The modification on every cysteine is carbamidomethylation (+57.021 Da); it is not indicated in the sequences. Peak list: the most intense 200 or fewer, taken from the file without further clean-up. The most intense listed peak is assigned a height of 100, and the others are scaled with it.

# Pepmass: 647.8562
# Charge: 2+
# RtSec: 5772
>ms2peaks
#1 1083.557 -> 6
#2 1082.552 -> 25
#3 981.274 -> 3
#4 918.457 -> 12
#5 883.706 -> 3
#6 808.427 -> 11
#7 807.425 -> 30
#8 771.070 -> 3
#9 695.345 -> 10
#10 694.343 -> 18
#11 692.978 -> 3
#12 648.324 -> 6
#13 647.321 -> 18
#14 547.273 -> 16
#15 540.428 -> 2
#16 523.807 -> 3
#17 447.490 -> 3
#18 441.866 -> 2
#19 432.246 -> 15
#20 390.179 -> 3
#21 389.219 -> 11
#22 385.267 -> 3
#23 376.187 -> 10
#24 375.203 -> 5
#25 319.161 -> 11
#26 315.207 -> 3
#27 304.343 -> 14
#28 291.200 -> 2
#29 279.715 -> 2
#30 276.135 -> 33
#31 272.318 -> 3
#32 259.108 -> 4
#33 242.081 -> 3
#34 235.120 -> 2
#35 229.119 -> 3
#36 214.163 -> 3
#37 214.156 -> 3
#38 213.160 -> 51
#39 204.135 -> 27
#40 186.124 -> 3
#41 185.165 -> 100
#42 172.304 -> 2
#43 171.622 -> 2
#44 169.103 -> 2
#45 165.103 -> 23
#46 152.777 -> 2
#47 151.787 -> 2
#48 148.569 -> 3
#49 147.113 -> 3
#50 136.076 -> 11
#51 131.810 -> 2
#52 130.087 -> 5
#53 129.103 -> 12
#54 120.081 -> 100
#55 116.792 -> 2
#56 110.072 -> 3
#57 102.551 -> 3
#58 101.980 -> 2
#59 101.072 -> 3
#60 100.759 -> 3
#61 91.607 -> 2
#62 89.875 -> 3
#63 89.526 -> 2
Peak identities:
| m/z | ion |
|---|---|
| 101.072 | immonium Q |
| 120.081 | immonium F |
| 129.103 | y1-H2O |
| 130.087 | y1-NH3 |
| 147.113 | y1 |
| 185.165 | a2 |
| 186.124 | y2-H2O |
| 204.135 | y2 |
| 213.160 | b2 |
| 214.163 | b2 isotope |
| 229.119 | internal DL |
| 276.135 | internal FQ |
| 319.161 | y3 |
| 375.203 | internal VFQ |
| 376.187 | internal LFD |
| 389.219 | internal FQL |
| 432.246 | y4 |
| 547.273 | y5 |
| 694.343 | y6 |
| 695.345 | y6 isotope |
| 807.425 | y7 |
| 808.427 | y7 isotope |
| 918.457 | y8-NH3 |
| 1082.552 | y9 |
| 1083.557 | y9 isotope |
Best candidate: IVFQLFDLDGK, 99%
PTMs: none
Precursor error: +0.7 ppm
Explained intensity: 77%
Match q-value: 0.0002
Measured neutral mass: 1293.698 Da
Residues whose order the peaks leave open: I1-V2, F3-Q4

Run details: Peptides were produced with trypsin as the protease. Recorded on Q Exactive.